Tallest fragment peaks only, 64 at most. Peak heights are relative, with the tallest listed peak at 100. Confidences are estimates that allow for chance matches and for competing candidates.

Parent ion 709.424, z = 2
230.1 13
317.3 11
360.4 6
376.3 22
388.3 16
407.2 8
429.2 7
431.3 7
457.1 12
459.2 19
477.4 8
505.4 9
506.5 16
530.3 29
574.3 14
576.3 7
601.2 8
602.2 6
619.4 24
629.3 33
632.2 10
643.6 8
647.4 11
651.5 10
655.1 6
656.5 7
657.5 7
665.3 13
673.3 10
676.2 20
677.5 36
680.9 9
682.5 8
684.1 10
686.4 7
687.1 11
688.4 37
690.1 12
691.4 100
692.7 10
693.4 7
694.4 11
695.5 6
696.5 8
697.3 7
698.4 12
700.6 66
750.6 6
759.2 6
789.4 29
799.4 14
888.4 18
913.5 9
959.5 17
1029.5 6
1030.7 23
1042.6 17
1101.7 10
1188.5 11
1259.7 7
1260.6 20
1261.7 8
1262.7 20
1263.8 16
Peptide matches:
1) [+229.1629]-SAAAVK[+42.0106]NEK[+229.1629] (prob. 99%)
Modified residues: a TMT 6/10/11-plex tag on the N-terminus, acetylation on K6 and a TMT 6/10/11-plex tag on K9
Formula: C56[13C]8H110N14[15N]2O19
Monoisotopic mass: 1416.8342 Da
Explained intensity: 38%
Bonds covered: 8 of 8
From protein: E3 ubiquitin-protein ligase RNF213 (RNF213, Q63HN8)
Taxon: Homo sapiens
Neutral mass: 1416.833 Da
Residues whose order the peaks leave open: none
Labelled peaks: 700.6 is prec-H2O²⁺, 629.3 is b5, 789.4 is y4, 530.3 is b4, 619.4 is y3, 1030.7 is y7, 376.3 is y1, 459.2 is b3, 888.4 is y5, 959.5 is y6, 1042.6 is b8, 388.3 is b2, 799.4 is b6, 317.3 is b1, 1101.7 is y8, 913.5 is b7, 505.4 is y2, 431.3 is a3

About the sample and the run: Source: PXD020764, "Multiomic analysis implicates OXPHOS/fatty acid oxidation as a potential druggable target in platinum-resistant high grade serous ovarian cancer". Sample from Homo sapiens. Paired high grade serous ovarian cancer cell lines taken from three patients before and after acquiring platinum resistance were treated with carboplatin (8 and 24 hours) or vehicle, in biological triplicate, and profiled by multiomics to find pathways linked to resistance. These runs are the acetylome of the cell lines, multiplexed as six TMT-10plex groups, each with a pooled bridge channel. The sample: material: cells; health: high grade serous ovarian cancer; extract: acetyl-lysine peptide enrichment (acetylome); multiplexed conditions: cell line pairs (platinum-sensitive and resistant), carboplatin 8 h, 24 h or vehicle, plus bridge channel. Enzyme used for proteolysis: trypsin. For these measurements the instrument was Orbitrap Fusion and fragmentation was done by CID. Fragments were measured at unit resolution, so match them within 0.5 m/z.